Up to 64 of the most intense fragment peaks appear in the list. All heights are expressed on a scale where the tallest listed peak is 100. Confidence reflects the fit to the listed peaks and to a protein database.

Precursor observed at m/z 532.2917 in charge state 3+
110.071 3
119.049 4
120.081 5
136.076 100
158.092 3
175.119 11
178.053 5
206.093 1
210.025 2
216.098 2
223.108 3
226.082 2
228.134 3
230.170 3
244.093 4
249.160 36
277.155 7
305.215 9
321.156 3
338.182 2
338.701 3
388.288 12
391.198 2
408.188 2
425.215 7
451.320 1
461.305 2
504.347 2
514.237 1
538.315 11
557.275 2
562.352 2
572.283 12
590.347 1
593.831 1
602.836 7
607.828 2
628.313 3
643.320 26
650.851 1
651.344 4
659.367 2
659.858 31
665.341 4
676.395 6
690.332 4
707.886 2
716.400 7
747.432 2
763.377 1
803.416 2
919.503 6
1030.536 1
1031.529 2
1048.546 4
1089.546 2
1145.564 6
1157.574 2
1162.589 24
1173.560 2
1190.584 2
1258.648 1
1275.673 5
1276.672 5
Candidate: YLNEK(tmtpro)AFSYR
Posterior probability: 0.99
Mods: a TMTpro tag on K5
Molecular formula: C68[13C]7H112N16[15N]2O20
Intensity explained: 72%
From protein: Clathrin coat assembly protein AP180 (Snap91, Q61548)
Taxon: Mus musculus
Measured neutral mass: 1593.853 Da
Identified fragments: [(136.076, "immonium Y"), (249.160, "a2+"), (659.858, "y8++"), (643.320, "y5+"), (572.283, "y4+"), (175.119, "y1+"), (538.315, "y6++"), (305.215, "tag ion"), (602.836, "y7++"), (425.215, "y3+"), (716.400, "y9++"), (277.155, "b2+"), (676.395, "internal NEK(tmtpro)"), (120.081, "immonium F"), (651.344, "y8-NH3++"), (244.093, "internal NE"), (321.156, "y2-NH3+"), (158.092, "y1-NH3+"), (228.134, "internal LN"), (562.352, "internal EK(tmtpro)"), (226.082, "internal NE-H2O"), (216.098, "internal NE-CO"), (338.182, "y2+"), (408.188, "y3-NH3+"), (747.432, "internal NEK(tmtpro)A"), (391.198, "b3+"), (707.886, "y9-NH3++"), (504.347, "internal K(tmtpro)A"), (650.851, "y8-H2O++"), (593.831, "y7-H2O++")]

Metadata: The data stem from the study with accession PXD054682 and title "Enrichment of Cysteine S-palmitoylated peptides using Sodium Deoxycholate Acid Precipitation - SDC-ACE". Species in the dataset: Acyrthosiphon pisum and Mus musculus. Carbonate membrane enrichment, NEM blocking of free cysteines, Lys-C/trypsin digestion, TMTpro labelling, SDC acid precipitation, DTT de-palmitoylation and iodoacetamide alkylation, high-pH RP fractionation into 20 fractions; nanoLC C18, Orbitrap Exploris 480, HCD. The sample: material: tissue membrane protein fraction (pooled TMT mix of six tissues); tmt channels: kidney, heart, brain, liver, brown adipose tissue, white adipose tissue (2 replicates each), tissue mixture; extract: SDC-ACE enriched de-palmitoylated peptides; method: TMTpro labelling, high pH RP fractionation, Orbitrap Exploris 480, HCD; fraction: high pH fraction 04. Protease used: trypsin. Spectra were acquired by HCD fragmentation.